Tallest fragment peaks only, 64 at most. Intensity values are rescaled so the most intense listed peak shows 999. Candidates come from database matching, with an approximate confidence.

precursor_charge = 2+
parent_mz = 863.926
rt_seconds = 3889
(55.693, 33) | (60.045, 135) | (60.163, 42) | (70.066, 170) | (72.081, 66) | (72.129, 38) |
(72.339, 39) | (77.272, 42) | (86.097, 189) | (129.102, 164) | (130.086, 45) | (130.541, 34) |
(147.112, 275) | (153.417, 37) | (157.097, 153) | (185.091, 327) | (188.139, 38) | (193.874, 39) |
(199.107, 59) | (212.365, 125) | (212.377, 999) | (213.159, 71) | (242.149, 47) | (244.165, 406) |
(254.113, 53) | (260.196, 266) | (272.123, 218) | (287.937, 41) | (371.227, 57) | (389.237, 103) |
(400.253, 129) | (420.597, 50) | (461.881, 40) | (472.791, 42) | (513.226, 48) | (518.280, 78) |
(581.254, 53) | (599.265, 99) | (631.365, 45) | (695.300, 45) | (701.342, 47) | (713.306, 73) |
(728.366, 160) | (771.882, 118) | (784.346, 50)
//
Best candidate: SPSPTENAPTNLEELK
Probability: 99%
Mods: none
Elemental formula: C73H119N19O29
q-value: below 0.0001
Protein match: Glutamine synthetase (CNAG_00710, J9VMC2)
Protein's organism: Cryptococcus neoformans
Observed mass: 1725.837 Da
Fragment matches:
y1 147.112
y2 260.196
y3 389.237
y4 518.280
y5 631.365
y13²⁺ 728.366
y14²⁺ 771.882
b2 185.091
b3 272.123
b6 599.265
b7 713.306
b8 784.346
y1-H2O 129.102
y1-NH3 130.086
y3-H2O 371.227
b3-H2O 254.113
b6-H2O 581.254
b7-H2O 695.300
a1 60.045
a2 157.097
int(PT) 199.107
int(PTENA) 513.226
immonium P 70.066
immonium L/I 86.097

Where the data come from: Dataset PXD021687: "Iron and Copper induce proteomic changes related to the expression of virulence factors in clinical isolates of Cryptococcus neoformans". Source organism: Cryptococcus neoformans VNI. Sample details: strain: clinical isolate 2807 (VNI); material: cytoplasmic protein extract of yeast cells; medium: minimal medium. The peptides result from digestion with trypsin. Measurements were performed with Q Exactive HF as the instrument.